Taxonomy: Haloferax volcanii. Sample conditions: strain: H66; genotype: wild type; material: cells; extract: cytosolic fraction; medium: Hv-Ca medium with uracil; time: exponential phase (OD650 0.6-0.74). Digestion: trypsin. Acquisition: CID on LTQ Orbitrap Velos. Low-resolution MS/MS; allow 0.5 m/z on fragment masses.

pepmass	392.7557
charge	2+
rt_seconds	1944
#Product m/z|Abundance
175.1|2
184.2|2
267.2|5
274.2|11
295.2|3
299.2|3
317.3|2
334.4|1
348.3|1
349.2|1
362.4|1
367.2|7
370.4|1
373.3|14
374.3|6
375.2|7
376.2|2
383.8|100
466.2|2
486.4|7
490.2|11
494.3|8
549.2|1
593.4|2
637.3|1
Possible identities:
1. QGIIVVR (near certain)
Molecular formula: C35H65N11O9 | Share of listed intensity explained: 73% | Residues the ladder does not order: Q1-I3
Peak annotations:
y1+	175.1
y2+	274.2
b3+	299.2
y3+	373.3
precursor-H2O++	383.8
y4+	486.4
b5-NH3+	494.3
b6-NH3+	593.4